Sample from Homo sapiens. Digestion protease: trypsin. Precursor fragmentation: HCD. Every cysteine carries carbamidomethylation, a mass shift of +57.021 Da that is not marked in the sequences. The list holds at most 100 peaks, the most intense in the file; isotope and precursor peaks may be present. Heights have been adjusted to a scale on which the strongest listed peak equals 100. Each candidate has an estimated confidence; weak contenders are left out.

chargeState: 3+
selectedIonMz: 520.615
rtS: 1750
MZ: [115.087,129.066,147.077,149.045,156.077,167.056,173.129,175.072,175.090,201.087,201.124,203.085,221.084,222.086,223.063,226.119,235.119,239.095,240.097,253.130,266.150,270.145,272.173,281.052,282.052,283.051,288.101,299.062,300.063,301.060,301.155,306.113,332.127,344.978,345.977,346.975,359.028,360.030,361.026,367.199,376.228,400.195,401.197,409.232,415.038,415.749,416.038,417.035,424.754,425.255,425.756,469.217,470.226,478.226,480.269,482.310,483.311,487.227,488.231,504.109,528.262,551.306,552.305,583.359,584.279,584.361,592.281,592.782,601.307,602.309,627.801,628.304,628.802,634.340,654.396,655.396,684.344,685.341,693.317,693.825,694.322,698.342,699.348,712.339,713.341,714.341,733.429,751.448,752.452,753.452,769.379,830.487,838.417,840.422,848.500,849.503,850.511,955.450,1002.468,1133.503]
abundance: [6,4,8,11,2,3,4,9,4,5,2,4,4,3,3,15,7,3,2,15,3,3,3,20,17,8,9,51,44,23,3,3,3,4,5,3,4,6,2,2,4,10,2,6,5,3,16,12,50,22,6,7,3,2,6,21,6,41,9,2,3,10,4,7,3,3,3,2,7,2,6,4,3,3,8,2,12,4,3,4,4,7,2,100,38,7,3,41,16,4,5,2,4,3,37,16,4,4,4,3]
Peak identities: y2 (272.173), y4 (482.310), y5 (583.359), y6 (654.396), y7 (751.448), y7++ (376.228), y8 (848.500), y8++ (424.754), b3 (400.195), b4 (487.227), b5 (584.279), b6 (712.339), y8-H2O (830.487), y8-H2O++ (415.749), y9-NH3++ (480.269), b4-H2O (469.217), a6 (684.344), internal PQ (226.119), internal PPA (266.150), internal PAT (270.145), internal PPAT (367.199), b3 isotope (401.197), y8++ isotope (425.255), y8++ 2nd isotope (425.756), y4 isotope (483.311), b4 isotope (488.231), y5 isotope (584.361), y6 isotope (655.396), a6 isotope (685.341), b6 isotope (713.341), b6 2nd isotope (714.341), y7 isotope (752.452), y7 2nd isotope (753.452), y8 isotope (849.503), y8 2nd isotope (850.511)
Hits: {"RQDSPQPPATPLPR": "near certain"}
Chemical formula: C67H110N22O21
Monoisotopic mass: 1558.8216 Da
Intensity explained: 54%
Backbone bonds with an ion: 9 of 13
Order taken from the database: R1-D3, P11-L12, P13-R14